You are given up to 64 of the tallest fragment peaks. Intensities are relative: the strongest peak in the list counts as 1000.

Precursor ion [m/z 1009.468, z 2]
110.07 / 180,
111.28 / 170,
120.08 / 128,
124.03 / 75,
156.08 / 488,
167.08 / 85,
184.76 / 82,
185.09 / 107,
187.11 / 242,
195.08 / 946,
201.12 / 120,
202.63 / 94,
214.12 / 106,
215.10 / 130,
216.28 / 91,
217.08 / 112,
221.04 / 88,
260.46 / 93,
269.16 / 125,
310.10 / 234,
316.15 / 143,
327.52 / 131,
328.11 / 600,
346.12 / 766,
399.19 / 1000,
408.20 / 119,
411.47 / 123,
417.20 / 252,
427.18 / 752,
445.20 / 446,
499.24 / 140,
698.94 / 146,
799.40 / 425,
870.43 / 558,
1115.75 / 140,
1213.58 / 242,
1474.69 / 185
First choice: ETDVVNFDDIASSENLLH
Certainty: 90%
Calculated mass: 2016.9276 Da; Bond coverage: 8 of 17; Protein match: CD2-associated protein (CD2AP, Q9Y5K6); Organism: Homo sapiens; Neutral mass: 2016.921 Da
Explained peaks:
  156.08 y1
  269.16 y2
  799.40 y7
  870.43 y8
  1213.58 y11
  1474.69 y13
  346.12 b3
  445.20 b4
  328.11 b3-H2O
  427.18 b4-H2O
  417.20 a4
  187.11 internal DV-CO
  214.12 internal VN
  215.10 internal DV
  217.08 internal TD
  316.15 internal TDV
  110.07 imm(H)
  120.08 imm(F)

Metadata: Taxonomy: Homo sapiens. Fragmentation was done with HCD.